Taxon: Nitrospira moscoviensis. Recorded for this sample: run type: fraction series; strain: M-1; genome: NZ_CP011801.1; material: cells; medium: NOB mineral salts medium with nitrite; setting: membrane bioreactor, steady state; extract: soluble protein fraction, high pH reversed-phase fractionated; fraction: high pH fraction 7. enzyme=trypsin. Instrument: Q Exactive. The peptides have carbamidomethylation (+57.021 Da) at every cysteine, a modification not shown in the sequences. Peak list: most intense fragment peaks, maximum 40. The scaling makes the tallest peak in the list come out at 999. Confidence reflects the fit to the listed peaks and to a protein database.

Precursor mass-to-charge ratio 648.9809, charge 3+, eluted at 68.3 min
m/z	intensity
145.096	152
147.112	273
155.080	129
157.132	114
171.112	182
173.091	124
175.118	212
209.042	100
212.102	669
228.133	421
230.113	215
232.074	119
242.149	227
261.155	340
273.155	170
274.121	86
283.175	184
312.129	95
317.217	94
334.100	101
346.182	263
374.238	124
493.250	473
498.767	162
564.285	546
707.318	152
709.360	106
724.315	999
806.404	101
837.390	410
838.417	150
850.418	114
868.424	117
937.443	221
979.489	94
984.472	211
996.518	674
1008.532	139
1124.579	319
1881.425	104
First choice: IQKFDGNGTFLCAFGNR
How sure: 0.99
Not ruled out: none close
Theoretical neutral mass: 1943.9312 Da
Mass error: -5.3 ppm
Explained intensity: 35%
Cleavages seen: 8 of 16
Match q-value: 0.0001
Taxon: Nitrospira moscoviensis
Precursor neutral mass: 1943.921 Da
Ions assigned: 175.118 is y1 +R, 346.182 is y3 +GN, 493.250 is y4 +F, 564.285 is y5 +A, 724.315 is y6 +C, 837.390 is y7 +L, 984.472 is y8 +F, 242.149 is b2 +IQ